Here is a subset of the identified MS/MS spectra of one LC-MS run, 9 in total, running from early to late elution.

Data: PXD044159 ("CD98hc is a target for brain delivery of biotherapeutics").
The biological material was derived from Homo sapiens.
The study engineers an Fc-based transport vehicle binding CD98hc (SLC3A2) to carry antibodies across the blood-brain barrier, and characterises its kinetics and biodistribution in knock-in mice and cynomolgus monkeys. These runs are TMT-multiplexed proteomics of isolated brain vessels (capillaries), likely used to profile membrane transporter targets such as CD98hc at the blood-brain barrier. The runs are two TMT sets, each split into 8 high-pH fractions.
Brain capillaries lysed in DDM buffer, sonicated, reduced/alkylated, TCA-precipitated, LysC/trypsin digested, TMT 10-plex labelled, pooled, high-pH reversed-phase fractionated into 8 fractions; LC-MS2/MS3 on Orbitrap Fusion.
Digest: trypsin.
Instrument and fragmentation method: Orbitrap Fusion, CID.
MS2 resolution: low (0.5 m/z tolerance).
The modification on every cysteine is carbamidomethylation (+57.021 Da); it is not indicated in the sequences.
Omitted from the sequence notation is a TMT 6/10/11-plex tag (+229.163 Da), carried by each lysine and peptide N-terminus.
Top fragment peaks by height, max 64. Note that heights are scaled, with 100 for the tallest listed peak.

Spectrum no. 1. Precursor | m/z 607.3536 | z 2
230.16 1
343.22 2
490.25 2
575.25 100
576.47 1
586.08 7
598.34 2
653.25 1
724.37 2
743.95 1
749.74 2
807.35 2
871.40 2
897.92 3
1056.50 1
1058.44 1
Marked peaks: y6+ (871.40); b1+ (343.22)
Top hit: LM(ox)AYGGK
Chance of being right: 90%
Measured neutral mass: 1212.693 Da

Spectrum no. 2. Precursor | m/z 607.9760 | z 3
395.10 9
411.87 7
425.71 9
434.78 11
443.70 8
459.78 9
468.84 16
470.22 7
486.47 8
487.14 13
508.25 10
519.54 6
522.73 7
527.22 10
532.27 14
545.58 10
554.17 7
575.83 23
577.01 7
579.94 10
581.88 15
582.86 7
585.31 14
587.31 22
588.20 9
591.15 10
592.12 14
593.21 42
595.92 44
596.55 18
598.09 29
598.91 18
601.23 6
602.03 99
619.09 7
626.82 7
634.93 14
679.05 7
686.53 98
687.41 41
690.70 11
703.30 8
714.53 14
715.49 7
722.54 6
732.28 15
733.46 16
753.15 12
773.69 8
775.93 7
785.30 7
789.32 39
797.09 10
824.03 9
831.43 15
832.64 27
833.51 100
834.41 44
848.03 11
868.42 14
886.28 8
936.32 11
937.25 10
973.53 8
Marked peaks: y4+ (470.22); y5+ (585.31); y6+ (732.28); y7+ (789.32); y8+ (936.32); y8++ (468.84); y9++ (519.54); b3+ (527.22); b6+ (785.30); b7++ (443.70); y7++ or y3-H2O+ (395.10); prec-H2O+++ (602.03)
Top hit: SPISNGTFGFDGHTR
Chance of being right: 99%
From protein: Sodium-dependent phosphate transporter 2 (SLC20A2, Q08357); Location: 324-338; Measured neutral mass: 1820.906 Da

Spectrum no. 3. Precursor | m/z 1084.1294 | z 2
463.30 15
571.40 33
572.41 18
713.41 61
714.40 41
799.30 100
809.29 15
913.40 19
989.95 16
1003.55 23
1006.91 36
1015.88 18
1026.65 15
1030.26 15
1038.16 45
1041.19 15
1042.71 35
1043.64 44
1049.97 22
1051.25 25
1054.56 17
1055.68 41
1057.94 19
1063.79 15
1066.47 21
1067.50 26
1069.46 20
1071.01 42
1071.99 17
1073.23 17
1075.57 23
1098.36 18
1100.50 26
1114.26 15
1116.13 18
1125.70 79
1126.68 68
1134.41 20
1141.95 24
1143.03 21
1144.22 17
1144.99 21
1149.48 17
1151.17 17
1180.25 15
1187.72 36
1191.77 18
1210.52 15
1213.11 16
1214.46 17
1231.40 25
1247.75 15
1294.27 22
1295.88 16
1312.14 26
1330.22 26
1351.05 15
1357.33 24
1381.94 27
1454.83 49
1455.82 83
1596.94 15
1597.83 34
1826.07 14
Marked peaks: y2+ (463.30); y4+ (713.41); y8+ (1125.70); y10+ (1596.94); y10++ (799.30); b3+ (571.40); b5+ (1042.71); b9+ (1454.83); y8+ isotope (1126.68)
Top hit: IIDNKPSIDSYSK
Chance of being right: 90%
From protein: ATP-dependent translocase ABCB1 (ABCB1, P08183); Location: 368-380; Measured neutral mass: 2166.244 Da

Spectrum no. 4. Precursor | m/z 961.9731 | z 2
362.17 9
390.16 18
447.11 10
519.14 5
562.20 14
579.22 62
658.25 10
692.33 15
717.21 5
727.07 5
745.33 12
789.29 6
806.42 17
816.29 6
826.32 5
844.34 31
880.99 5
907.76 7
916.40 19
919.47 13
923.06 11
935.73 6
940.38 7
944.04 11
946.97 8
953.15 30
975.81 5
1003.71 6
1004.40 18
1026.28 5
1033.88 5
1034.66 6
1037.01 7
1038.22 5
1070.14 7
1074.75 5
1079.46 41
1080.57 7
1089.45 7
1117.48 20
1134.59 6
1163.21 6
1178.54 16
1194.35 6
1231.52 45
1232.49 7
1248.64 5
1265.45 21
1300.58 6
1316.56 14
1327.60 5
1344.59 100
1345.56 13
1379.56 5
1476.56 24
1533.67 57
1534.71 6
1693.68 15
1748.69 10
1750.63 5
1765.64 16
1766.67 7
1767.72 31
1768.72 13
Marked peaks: y5+ (579.22); y6+ (692.33); y7+ (806.42); y8+ (919.47); y9+ (1079.46); y10+ (1178.54); y11+ (1265.45); y12+ (1379.56); y13+ (1476.56); y14+ (1533.67); b1+ (390.16); b2+ (447.11); b4+ (658.25); b5+ (745.33); b6+ (844.34); b7+ (1004.40); b8+ (1117.48); b9+ (1231.52); b10+ (1344.59); b14+ (1748.69); y5-NH3+ (562.20); y7-NH3+ (789.29); y11-NH3+ (1248.64); b6-H2O+ (826.32); b10-NH3+ (1327.60); a1+ (362.17); a5+ (717.21); a6+ (816.29); a8+ (1089.45); a10+ (1316.56); prec-H2O++ (953.15); y9+ isotope (1080.57); b9+ isotope (1232.49); b10+ isotope (1345.56); y14+ isotope (1534.71)
Top hit: CGPNSVCINLPGSYR
Chance of being right: 99%
From protein: Nidogen-2 (NID2, Q14112); Location: 812-826; Measured neutral mass: 1921.932 Da

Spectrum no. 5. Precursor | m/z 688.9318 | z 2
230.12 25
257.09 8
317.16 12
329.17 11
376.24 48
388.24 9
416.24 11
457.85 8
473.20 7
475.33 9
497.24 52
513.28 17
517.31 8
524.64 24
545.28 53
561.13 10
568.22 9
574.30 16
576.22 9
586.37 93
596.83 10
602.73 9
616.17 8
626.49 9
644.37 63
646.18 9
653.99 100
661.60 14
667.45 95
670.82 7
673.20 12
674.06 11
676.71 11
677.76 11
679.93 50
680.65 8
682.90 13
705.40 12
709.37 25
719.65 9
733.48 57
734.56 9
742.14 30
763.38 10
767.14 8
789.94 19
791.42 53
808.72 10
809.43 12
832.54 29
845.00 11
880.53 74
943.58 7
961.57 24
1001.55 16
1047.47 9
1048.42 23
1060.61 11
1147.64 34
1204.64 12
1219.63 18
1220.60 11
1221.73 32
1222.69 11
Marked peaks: y1+ (376.24); y3+ (586.37); y4+ (733.48); y5+ (832.54); y6+ (961.57); y7+ (1060.61); b1+ (317.16); b2+ (416.24); b3+ (545.28); b4+ (644.37); b5+ (791.42); b7+ (1001.55); y6-H2O+ (943.58); a2+ (388.24); a3+ (517.31); a5+ (763.38); prec-H2O++ (679.93); prec-NH3++ (680.65); y4+ isotope (734.56)
Top hit: SVEVFPLK
Chance of being right: 99%
From protein: Protein FAM171A1 (FAM171A1, Q5VUB5); Location: 460-467; Measured neutral mass: 1375.849 Da

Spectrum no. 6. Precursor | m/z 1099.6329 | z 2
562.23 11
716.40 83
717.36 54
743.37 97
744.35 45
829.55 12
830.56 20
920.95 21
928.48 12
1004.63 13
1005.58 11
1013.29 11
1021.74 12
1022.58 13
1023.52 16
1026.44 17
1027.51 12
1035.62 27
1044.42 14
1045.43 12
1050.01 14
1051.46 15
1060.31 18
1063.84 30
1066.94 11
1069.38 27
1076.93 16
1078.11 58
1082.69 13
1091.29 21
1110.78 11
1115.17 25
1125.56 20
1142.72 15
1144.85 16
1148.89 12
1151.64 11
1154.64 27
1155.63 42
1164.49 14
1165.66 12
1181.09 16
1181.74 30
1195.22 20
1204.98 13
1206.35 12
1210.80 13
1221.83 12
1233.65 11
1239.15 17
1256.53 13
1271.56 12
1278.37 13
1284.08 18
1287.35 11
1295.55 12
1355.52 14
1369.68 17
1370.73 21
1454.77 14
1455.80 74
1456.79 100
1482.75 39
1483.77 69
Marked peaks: y2+ (562.23); y4+ (716.40); y5+ (829.55); y6+ (928.48); y8+ (1154.64); y11+ (1455.80); b4+ (743.37); b5+ (830.56); b10+ (1369.68); b11+ (1482.75); a11+ (1454.77); b4+ isotope (744.35)
Top hit: RELDSITPEVLPGWK
Chance of being right: 99%
From protein: MICOS complex subunit MIC60 (IMMT, Q16891); Location: 371-385; Measured neutral mass: 2197.251 Da

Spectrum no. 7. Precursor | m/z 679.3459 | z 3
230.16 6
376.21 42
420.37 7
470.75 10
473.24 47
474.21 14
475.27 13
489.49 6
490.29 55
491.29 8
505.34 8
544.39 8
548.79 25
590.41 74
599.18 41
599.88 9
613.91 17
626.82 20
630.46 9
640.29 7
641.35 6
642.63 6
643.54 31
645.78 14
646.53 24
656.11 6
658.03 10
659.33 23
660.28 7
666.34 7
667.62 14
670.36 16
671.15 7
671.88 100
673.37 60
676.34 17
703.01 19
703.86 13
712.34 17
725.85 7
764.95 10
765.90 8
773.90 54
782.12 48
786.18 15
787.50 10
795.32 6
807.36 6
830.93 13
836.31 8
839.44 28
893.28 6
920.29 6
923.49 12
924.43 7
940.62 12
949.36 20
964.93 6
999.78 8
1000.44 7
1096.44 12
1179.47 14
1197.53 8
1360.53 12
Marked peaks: y1+ (376.21); y2+ (490.29); y3+ (676.34); y4+ (839.44); y5++ (470.75); y6++ (544.39); y11++ (795.32); b6+ (836.31); b7+ (949.36); b8+ (1096.44); b8++ (548.79); b9+ (1197.53); b9++ (599.18); b10+ (1360.53); b11++ (773.90); b12++ (830.93); y2-NH3+ (473.24); y3-NH3+ (659.33); y5-NH3+ (923.49); b9-H2O+ (1179.47); b9-H2O++ (590.41); b10-H2O++ (671.88); b11-H2O++ (764.95); prec-H2O+++ (673.37); y2-NH3+ isotope (474.21); y2+ isotope (491.29); y3-NH3+ isotope (660.28); y5-NH3+ isotope (924.43)
Top hit: SMSDDALFTYWNK
Chance of being right: 99%
From protein: Dedicator of cytokinesis protein 9 (DOCK9, Q9BZ29); Location: 1313-1325; Measured neutral mass: 2035.016 Da

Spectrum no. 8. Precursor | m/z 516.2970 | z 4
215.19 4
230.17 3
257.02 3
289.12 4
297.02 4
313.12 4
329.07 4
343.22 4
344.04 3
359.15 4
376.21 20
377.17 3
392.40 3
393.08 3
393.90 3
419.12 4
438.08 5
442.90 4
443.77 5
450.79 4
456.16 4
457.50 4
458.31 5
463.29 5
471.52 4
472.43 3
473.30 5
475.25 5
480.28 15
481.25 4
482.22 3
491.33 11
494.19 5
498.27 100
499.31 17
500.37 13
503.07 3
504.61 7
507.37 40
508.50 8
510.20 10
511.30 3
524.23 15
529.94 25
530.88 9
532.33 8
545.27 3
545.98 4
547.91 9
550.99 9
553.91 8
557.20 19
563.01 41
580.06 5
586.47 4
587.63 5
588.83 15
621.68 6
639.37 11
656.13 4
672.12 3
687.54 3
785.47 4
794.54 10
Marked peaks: y1+ (376.21); y7++ (532.33); y8++ (588.83); y9++ (639.37); b1+ (343.22); b12++ (794.54); b7-H2O++ (491.33); b3+ or b8++ (557.20); y1+ isotope (377.17)
Top hit: IVDDLTINLCNSVK
Chance of being right: 99%
From protein: Collagen alpha-1(XII) chain (COL12A1, Q99715); Location: 1367-1380; Measured neutral mass: 2061.159 Da

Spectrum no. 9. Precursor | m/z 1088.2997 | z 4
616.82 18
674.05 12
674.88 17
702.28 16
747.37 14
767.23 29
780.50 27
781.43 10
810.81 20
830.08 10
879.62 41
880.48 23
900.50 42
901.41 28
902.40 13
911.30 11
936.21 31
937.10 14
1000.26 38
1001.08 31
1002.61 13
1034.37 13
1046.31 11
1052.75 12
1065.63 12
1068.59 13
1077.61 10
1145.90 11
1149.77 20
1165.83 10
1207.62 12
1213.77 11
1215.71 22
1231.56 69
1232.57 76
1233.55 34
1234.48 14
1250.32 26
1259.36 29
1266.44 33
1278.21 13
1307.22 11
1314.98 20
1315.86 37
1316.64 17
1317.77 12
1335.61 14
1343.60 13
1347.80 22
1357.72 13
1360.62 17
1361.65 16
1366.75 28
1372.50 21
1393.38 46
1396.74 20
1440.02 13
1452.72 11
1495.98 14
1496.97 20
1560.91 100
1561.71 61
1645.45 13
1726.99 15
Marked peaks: y6+ (702.28); y8+ (900.50); y11+ (1231.56); y12+ (1360.62); b5+ (747.37); b10+ (1347.80); b12++ (780.50); b13++ (830.08); b14++ (879.62); b15++ (936.21); b16++ (1000.26); b19++ (1149.77); b25++ (1495.98); y12-NH3+ (1343.60); y8+ isotope (901.41); y12+ isotope (1361.65)
Top hit: GDVFVPMESRPDVVLQGNQMSITFLEPAYPTPGHVHR
Chance of being right: 90%
From protein: Laminin subunit alpha-5 (LAMA5, O15230); Location: 1723-1759; Measured neutral mass: 4349.170 Da